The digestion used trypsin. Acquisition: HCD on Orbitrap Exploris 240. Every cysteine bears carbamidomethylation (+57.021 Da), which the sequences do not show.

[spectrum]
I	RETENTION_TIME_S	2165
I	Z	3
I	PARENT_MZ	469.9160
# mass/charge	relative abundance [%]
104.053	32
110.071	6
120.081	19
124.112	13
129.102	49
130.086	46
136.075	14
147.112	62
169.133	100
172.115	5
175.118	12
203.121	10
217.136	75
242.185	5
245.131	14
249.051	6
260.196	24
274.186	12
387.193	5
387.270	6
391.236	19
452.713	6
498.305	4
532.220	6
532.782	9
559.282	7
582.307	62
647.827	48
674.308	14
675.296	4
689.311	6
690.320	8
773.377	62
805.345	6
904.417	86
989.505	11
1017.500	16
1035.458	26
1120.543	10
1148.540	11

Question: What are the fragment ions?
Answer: 217.136: a2, 147.112: y1, 582.307: y10^2+, 129.102: y1-18, 647.827: y11^2+, 130.086: y1-17, 104.053: immonium M, 260.196: y2, 391.236: y3, 1017.500: b9, 245.131: b2, 1148.540: b10, 989.505: a9, 1120.543: a10, 242.185: y2-18

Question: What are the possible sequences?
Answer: IMVSRSEVDMLK (confident, 99%)

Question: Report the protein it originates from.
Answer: Annexin A2 (ANXA2, P07355), residues 291 to 302; it is shared, with other genes numbering 1.

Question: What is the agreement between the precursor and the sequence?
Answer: theoretical_mz=469.9160; error=0.0 ppm.

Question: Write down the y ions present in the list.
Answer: y1, y2, y3, y10 and y11.

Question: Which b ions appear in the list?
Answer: b2, b9 and b10.